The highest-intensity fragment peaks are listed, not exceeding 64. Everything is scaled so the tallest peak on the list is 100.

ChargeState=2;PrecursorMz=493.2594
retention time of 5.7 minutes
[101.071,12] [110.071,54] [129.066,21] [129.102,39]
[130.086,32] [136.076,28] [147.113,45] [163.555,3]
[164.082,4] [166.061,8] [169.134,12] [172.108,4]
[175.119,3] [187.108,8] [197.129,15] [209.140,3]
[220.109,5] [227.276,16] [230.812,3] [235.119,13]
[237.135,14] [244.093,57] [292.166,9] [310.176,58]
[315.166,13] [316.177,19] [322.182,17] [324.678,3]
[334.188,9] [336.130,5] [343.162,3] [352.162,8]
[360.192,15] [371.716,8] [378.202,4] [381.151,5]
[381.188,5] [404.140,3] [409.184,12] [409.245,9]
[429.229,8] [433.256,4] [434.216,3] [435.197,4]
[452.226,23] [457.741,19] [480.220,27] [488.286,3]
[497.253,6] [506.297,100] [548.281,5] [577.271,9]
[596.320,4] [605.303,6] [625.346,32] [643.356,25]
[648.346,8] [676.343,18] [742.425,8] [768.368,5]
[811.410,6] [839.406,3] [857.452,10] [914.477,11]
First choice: AGDVHPVYK [0.99]
Mods: none | Precursor error: +1.4 ppm | Cleavages seen: 8 of 8 | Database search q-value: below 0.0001
Ions assigned: 506.297 -> y(4), 310.176 -> y(2), 244.093 -> b(3), 110.071 -> imm. H, 147.113 -> y(1), 129.102 -> y(1)-H2O, 130.086 -> y(1)-NH3, 136.076 -> imm. Y, 480.220 -> b(5), 643.356 -> y(5), 452.226 -> a(5), 129.066 -> b(2), 457.741 -> y(8) 2+, 676.343 -> b(7), 322.182 -> y(5) 2+, 197.129 -> PV internal, 360.192 -> PVY internal, 237.135 -> VH internal, 315.166 -> a(4), 235.119 -> HP internal, 101.071 -> a(2), 409.184 -> GDVH internal, 169.134 -> PV-CO internal, 914.477 -> y(8), 857.452 -> y(7), 292.166 -> y(2)-H2O, 577.271 -> b(6), 334.188 -> VHP internal, 409.245 -> y(3), 429.229 -> y(7) 2+, 352.162 -> DVH internal, 648.346 -> a(7), 371.716 -> y(6) 2+, 742.425 -> y(6), 497.253 -> HPVY internal, 811.410 -> a(8), 433.256 -> VHPV internal, 488.286 -> y(4)-H2O, 839.406 -> b(8), 343.162 -> b(4), 209.140 -> VH-CO internal

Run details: Enzymatic digestion was performed using trypsin. Peptides were fragmented with HCD.